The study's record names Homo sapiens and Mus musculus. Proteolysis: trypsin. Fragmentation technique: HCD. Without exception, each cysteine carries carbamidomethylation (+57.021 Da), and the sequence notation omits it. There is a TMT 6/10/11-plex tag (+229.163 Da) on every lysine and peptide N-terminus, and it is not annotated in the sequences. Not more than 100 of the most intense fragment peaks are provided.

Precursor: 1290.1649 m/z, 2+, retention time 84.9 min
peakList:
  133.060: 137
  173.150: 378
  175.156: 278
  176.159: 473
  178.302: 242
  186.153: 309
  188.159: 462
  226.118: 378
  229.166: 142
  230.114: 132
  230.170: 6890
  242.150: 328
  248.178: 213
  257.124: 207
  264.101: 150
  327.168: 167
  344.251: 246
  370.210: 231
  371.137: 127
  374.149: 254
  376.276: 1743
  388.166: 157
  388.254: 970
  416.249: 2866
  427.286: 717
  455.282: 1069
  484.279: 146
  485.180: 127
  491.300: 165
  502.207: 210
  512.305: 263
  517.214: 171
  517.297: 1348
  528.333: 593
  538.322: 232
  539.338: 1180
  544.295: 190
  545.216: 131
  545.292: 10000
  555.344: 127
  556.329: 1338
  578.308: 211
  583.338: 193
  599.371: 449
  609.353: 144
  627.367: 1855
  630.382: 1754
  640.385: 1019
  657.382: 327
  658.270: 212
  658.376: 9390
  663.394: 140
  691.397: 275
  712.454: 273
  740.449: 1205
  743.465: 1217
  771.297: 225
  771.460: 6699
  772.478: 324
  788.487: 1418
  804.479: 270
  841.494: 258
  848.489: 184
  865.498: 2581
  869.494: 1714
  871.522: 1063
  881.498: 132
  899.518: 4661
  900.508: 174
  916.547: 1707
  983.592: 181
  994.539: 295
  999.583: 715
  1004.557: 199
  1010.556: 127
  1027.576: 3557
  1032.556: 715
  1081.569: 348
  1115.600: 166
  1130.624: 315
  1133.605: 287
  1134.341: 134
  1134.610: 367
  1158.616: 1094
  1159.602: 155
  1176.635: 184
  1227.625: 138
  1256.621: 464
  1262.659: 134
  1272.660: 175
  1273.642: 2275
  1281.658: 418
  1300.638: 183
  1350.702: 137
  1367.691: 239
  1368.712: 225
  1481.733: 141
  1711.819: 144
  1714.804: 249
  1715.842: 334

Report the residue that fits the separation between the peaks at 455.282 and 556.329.
With a residue mass of 101.048, threonine (T) matches the gap of 101.047.

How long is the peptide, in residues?
A total of 18 residues.

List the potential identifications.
{"PQTALEYTFSMSEPQTYK": "99%"}

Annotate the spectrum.
230.170 intact tag, 327.168 PQT internal, 376.276 y_1, 427.286 a_2, 455.282 b_2, 528.333 a_3, 538.322 b_3-H2O, 539.338 y_2, 556.329 b_3, 599.371 a_4, 609.353 b_4-H2O, 627.367 b_4, 640.385 y_3, 712.454 a_5, 740.449 b_5, 841.494 a_6, 865.498 y_5, 869.494 b_6, 994.539 y_6, 1004.557 a_7, 1032.556 b_7, 1081.569 y_7, 1115.600 b_8-H2O, 1133.605 b_8, 1134.610 b_8 M+1, 1262.659 b_9-H2O, 1367.691 b_10, 1714.804 b_13

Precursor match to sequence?
Calculated m/z: 1290.1588; error: +4.7 ppm.

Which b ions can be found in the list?
b2, b3, b4, b5, b6, b7, b8, b10 and b13.

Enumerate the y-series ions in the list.
y1, y2, y3, y5, y6 and y7.